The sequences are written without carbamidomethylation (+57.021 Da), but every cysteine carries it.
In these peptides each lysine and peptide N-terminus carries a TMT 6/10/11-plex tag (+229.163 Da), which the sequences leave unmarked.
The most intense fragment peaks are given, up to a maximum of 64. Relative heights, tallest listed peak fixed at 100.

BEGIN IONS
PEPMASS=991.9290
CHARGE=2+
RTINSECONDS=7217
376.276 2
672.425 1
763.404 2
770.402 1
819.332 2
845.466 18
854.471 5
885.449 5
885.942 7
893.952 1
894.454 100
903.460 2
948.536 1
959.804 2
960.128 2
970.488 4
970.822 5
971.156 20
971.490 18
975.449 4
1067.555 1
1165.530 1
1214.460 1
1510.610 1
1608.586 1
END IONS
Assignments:
y1 +K 376.28
y4 +S(+79.97)NL 770.40
b4 819.33
y4-H3PO4 672.43
First choice: S(+79.97)VCYS(+79.97)QVS(+79.97)NLK, 45% or SVCY(+79.97)S(+79.97)QVS(+79.97)NLK, 30%
Observed mass: 1981.843 Da

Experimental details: Organism of origin: Plasmodium falciparum 3D7. Experimental condition: strain: 3D7 DiCre PP7-HA:loxP; material: schizonts (saponin-lysed parasite pellet); medium: RPMI 1640 with Albumax II in human erythrocytes; extract: SMOAC phosphopeptide enrichment, basic reversed-phase fractionation; tmt channels: vehicle (DMSO) vs rapamycin-induced PP7 disruption, 5 each; fraction: fraction 4. The enzyme used for digestion was trypsin. Measured on Orbitrap Eclipse (CID).